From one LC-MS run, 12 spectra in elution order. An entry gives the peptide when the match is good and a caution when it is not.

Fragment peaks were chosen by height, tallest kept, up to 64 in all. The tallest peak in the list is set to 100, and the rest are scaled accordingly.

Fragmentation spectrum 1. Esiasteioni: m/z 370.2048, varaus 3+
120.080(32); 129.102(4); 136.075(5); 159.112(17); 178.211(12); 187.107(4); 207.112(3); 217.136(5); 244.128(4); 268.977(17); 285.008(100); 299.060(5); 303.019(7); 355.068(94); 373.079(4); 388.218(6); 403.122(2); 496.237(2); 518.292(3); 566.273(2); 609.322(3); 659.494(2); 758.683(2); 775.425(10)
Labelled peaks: immonium F at 120.08, a2 at 159.11, b2 at 187.11, y6++ at 388.22, y4 at 518.29, y6 at 775.43
Match: SVFEKITER
Confidence: 55%
Observed mass: 1107.593 Da

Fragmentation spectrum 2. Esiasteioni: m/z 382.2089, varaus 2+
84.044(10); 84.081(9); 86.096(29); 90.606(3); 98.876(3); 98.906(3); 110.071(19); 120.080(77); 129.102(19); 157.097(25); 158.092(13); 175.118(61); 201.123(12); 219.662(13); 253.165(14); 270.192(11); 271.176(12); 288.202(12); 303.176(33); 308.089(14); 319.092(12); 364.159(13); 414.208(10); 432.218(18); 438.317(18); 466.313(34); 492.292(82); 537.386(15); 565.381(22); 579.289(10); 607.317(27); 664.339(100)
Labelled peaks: immonium L/I at 86.10, immonium F at 120.08, a2 at 129.10, b2 at 157.10, y1-NH3 at 158.09, y1 at 175.12, y2-NH3 at 271.18, y2 at 288.20, y4 at 492.29, y5 at 607.32, y6 at 664.34
Match: VGDGFIR
Confidence: 90%
Precursor mass error: +1.1 ppm; Cleavages seen: 5 of 6; Protein match: Sensor histidine kinase PdtaS (pdtaS, A0QTP6); Location: 176-182; Organism: Mycolicibacterium smegmatis; Observed mass: 762.403 Da
Probable co-eluting peptide: IRPVVFEAGR (3+), giving b2 at 270.19, y3 at 303.18, y4 at 432.22, b4 at 466.31, b5 at 565.38, y5 at 579.29

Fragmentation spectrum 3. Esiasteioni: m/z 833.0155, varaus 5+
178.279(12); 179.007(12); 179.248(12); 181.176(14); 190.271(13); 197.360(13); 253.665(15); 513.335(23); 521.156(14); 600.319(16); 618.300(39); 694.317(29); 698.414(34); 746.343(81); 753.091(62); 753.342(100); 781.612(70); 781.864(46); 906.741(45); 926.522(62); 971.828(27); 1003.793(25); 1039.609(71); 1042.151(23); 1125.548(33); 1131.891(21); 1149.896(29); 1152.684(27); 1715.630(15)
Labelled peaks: y5 at 513.34, b6 at 618.30, y7 at 698.41, b25+++ at 906.74, y9 at 926.52, b28+++ at 1003.79, y10 at 1039.61, y11 at 1152.68
Match: RVAGSM[+15.9949]VASGDMAHATHPNYPERHEPGHLIEVNAGPVLK
Confidence: 55%
Observed mass: 4160.041 Da

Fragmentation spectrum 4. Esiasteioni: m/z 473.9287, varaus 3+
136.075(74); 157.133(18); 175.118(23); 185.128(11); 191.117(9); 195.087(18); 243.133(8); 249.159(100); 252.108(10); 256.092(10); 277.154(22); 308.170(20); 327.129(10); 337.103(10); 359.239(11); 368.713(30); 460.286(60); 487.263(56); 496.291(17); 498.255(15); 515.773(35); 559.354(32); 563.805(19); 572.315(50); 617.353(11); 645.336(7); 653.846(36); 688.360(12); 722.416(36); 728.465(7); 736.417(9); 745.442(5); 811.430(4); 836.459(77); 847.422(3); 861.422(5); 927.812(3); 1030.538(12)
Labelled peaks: nothing assigned
Match: no confident match
Observed mass: 1418.764 Da

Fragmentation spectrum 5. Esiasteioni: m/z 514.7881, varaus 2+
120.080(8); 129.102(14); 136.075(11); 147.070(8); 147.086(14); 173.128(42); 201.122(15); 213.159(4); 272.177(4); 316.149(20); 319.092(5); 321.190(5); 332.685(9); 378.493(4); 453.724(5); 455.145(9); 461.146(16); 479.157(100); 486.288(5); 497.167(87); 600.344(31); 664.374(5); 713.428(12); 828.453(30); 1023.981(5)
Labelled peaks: a2 at 173.13, b2 at 201.12, b3 at 316.15, y5 at 600.34, y6 at 713.43, y7 at 828.45
Match: TVDLPSLQR
Confidence: 60%
Observed mass: 1027.562 Da

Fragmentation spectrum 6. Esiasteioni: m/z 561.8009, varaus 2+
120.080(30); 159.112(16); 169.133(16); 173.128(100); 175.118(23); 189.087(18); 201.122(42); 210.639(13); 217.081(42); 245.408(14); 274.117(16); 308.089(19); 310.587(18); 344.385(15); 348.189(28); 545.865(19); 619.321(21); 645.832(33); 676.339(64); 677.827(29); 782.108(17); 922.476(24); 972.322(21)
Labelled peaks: immonium F at 120.08, a2 at 173.13, b2 at 201.12, b3 at 348.19, y6 at 619.32, y7 at 676.34, y9 at 922.48
Match: TVFVGPNGFGK
Confidence: 85%
Precursor mass error: +0.3 ppm; Cleavages seen: 4 of 10; Protein match: DNA replication and repair protein RecF (recF, A0QND8); Location: 26-36; Organism: Mycolicibacterium smegmatis; Observed mass: 1121.587 Da

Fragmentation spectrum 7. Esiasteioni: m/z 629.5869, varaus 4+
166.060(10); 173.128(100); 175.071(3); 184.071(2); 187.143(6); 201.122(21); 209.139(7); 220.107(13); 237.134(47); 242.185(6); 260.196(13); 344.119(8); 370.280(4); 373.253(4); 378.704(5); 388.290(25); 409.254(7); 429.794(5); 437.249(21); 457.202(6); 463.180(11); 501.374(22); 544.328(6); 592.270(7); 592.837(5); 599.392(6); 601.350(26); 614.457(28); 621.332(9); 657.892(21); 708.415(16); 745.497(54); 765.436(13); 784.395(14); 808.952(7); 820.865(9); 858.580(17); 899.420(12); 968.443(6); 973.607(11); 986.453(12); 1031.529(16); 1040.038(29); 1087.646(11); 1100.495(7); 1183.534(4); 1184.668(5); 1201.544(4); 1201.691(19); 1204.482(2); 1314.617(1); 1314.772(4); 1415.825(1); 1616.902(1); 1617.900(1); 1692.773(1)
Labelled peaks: nothing assigned
Match: unidentified
Observed mass: 2514.318 Da
A peptide near this m/z would explain some peaks: SIVHPSYNSNTLNNDIMLIKLK (4+), giving b2 at 201.12, y2 at 260.20, y3 at 388.29, b4 at 437.25, y4 at 501.37, y5 at 614.46, b6 at 621.33, y6 at 745.50, b7 at 784.40, y7 at 858.58, y8 at 973.61, y10 at 1201.69, y12 at 1415.83, y14 at 1616.90

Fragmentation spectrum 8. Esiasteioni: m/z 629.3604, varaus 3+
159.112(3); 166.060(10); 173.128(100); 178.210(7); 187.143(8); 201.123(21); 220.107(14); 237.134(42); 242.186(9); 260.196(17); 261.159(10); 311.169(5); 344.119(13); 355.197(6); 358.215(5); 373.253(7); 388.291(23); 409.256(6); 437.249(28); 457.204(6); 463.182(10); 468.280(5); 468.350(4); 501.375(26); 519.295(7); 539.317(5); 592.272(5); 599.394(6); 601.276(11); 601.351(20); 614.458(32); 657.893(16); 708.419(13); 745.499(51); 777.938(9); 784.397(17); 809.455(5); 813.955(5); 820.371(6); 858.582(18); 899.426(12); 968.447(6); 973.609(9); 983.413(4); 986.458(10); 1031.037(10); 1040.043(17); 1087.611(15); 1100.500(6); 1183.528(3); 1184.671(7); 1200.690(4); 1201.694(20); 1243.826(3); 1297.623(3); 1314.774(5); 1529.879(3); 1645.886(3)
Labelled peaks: b2 at 261.16, y15++ at 777.94, y10 at 1087.61, y11 at 1200.69
Match: IFAPSGLIPTAVEKEVSK
Confidence: 55%
Observed mass: 1885.059 Da
Probable co-eluting peptide: SIVHPSYNSNTLNNDIMLIKLK (4+), giving b2 at 201.12, y2 at 260.20, y3 at 388.29, b4 at 437.25, y4 at 501.38, y5 at 614.46, y6 at 745.50, b7 at 784.40, y7 at 858.58, y8 at 973.61, y10 at 1201.69, y11 at 1314.77, y13 at 1529.88

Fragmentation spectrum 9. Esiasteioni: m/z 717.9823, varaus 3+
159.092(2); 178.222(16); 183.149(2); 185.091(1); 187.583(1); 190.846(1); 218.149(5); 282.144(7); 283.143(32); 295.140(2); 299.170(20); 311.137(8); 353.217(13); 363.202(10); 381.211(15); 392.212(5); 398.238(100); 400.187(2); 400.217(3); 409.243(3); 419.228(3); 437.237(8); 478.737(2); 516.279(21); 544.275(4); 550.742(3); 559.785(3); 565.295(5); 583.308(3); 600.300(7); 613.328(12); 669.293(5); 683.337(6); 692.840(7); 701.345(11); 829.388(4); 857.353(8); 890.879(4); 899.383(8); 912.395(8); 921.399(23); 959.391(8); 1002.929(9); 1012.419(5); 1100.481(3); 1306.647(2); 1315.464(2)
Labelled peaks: nothing assigned
Match: no peptide assigned
Observed mass: 2150.925 Da

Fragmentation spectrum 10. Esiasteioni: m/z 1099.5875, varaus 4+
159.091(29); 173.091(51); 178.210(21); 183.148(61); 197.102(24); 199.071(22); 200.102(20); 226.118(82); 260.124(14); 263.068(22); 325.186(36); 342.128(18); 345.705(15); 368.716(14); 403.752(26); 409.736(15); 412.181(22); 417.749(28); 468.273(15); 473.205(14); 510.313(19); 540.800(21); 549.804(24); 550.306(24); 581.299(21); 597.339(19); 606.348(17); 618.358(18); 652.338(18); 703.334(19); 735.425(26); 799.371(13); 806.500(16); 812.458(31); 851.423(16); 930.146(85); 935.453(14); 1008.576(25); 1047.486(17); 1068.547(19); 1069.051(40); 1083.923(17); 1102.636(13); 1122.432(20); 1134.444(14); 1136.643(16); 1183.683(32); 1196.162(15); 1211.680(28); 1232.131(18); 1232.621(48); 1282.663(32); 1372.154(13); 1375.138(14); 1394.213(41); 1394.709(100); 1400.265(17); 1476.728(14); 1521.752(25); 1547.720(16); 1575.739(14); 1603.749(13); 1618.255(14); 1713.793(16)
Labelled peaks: nothing assigned
Match: no confident match
Observed mass: 4394.321 Da

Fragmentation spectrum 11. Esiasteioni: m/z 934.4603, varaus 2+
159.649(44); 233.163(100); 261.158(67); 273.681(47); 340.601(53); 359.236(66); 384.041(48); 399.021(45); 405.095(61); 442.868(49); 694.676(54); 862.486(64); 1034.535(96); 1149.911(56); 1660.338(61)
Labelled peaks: a2 at 233.16, b2 at 261.16, y3 at 359.24, y7 at 862.49, y9 at 1034.54
Match: FISNADWGDWFAVLAR
Confidence: 90%
Precursor mass error: +0.4 ppm; Cleavages seen: 4 of 15; Protein match: Acyl-CoA dehydrogenase (MSMEG_3982, A0QZD1); Location: 151-166; Organism: Mycolicibacterium smegmatis; Observed mass: 1866.906 Da

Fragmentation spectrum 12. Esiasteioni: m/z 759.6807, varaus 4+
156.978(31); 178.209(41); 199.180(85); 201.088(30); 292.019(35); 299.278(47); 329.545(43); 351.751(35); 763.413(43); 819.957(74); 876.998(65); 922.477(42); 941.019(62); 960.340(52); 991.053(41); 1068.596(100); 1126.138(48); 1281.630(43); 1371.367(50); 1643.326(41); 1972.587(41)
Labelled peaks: a2 at 199.18, y14++ at 763.41, y15++ at 819.96, y17++ at 941.02, y20++ at 1068.60
Match: LIAEVNFLGVVELLEAWRPALAAADRAK
Confidence: 60%
Observed mass: 3034.694 Da

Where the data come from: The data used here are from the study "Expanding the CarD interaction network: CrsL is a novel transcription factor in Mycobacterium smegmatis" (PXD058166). The sample was prepared from Mycolicibacterium smegmatis. FLAG pull-downs were used to find interaction partners of the essential transcription factor CarD and of ApeB in Mycobacterium smegmatis. Eluates from CarD-FLAG, ApeB-FLAG and untagged wild-type strains were analysed at exponential and stationary growth phase, one run each. Conditions of this sample: material: cells; genotype: ApeB-FLAG; treatment: anhydrotetracycline induction; dose: 10 ng/mL anhydrotetracycline; time: stationary phase (24 h); medium: Middlebrook 7H9 with 0.2% glycerol and 0.05% Tween 80; extract: anti-FLAG immunoprecipitation eluate. The proteins had been digested by trypsin. Acquisition details: instrument Orbitrap Fusion Lumos, fragmentation HCD.